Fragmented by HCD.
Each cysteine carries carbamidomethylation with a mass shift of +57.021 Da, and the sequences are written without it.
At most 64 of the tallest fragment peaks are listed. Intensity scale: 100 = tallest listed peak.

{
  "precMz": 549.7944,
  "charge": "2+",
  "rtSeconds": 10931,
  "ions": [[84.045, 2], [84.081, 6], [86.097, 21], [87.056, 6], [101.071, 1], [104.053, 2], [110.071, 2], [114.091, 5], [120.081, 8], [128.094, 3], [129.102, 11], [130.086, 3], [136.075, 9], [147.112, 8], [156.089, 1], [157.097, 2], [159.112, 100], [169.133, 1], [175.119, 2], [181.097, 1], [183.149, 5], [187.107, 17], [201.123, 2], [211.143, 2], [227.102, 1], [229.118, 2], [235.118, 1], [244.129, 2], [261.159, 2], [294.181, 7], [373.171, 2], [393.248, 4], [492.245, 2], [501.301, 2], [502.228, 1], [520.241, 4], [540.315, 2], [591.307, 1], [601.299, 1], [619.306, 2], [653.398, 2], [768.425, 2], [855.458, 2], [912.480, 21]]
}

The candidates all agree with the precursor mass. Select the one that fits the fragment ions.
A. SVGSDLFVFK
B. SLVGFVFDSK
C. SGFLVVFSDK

Best fit: A

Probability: 0.99
Explained peaks:
imm K-NH3	84.08
imm L/I	86.10
imm F	120.08
y(1)-H2O	129.10
y(1)-NH3	130.09
y(1)	147.11
internal-VG	157.10
a(2)	159.11
b(2)	187.11
internal-DL-CO	201.12
internal-DL	229.12
b(3)	244.13
internal-LF	261.16
y(2)	294.18
internal-GSDL	373.17
y(3)	393.25
y(4)	540.32
y(5)	653.40
y(6)	768.43
y(7)	855.46
y(8)	912.48